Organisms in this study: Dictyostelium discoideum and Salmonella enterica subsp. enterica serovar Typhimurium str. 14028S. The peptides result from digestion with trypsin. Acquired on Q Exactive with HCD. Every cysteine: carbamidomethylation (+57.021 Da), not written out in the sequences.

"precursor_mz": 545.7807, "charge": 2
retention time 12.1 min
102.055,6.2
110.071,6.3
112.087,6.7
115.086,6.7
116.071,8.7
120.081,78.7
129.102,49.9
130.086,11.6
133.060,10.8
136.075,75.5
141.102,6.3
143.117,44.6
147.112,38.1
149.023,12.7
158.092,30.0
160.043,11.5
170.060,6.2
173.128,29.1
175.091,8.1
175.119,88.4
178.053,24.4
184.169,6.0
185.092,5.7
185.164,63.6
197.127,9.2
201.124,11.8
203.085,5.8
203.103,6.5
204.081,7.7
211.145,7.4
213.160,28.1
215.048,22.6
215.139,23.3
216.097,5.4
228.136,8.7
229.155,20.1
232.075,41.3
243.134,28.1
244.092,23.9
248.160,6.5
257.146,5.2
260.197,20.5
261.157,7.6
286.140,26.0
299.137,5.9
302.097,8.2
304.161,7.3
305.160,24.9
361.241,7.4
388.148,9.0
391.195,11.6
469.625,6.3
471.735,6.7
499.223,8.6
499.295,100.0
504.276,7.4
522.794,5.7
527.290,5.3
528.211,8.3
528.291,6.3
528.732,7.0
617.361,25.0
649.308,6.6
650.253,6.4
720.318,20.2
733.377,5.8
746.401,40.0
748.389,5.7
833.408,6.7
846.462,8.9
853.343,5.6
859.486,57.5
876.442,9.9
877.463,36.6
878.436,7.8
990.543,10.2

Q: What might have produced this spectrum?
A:
  ACLELISER, 99%

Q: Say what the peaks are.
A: 102.06 immonium E, 112.09 immonium R-17, 158.09 y1-17, 175.12 y1, 204.08 a2, 232.08 b2, 304.16 y2, 391.20 y3, 504.28 y4, 617.36 y5, 746.40 y6, 859.49 y7

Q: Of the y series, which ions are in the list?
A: y1, y2, y3, y4, y5, y6 and y7.

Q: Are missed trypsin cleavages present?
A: No.